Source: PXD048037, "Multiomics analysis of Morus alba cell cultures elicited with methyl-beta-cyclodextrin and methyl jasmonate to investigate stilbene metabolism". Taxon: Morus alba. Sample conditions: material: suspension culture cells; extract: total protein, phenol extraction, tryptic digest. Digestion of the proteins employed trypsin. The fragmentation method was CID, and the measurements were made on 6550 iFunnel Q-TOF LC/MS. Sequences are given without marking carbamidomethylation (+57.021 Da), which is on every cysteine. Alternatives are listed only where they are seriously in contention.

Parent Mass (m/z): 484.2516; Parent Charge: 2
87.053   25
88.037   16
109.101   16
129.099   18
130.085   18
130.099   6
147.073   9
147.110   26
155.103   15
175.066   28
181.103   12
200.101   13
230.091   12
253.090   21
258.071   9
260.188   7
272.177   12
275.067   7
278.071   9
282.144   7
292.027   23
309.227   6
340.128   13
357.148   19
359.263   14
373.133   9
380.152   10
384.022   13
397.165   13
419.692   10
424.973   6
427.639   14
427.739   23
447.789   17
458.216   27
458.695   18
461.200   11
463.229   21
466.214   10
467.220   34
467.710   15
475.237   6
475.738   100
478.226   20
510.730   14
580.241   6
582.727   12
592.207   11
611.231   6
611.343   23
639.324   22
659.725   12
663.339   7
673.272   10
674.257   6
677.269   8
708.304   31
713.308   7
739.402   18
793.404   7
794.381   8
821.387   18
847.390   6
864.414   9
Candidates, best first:
  NNQHDVLK (prob. 98%)
Modified residues: none
Monoisotopic mass: 966.4883 Da
Error: +0.4 ppm
Share of listed intensity explained: 35%
Bonds covered: 5 of 7
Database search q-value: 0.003
Source protein: Ankyrin repeat domain-containing protein 2 (L484_013768, W9QLS3)
Protein positions: 415-422
Precursor neutral mass: 966.489 Da
Stretches of unproven order: H4-D5
Fragment ions: 87.05 [a(1)], 129.10 [y(1)-H2O], 130.09 [y(1)-NH3], 147.11 [y(1)], 340.13 [b(3)-NH3], 357.15 [b(3)], 359.26 [y(3)], 475.24 [p-H2O++], 475.74 [p-NH3++], 592.21 [b(5)-NH3], 611.34 [y(5)], 708.30 [b(6)], 739.40 [y(6)], 821.39 [b(7)]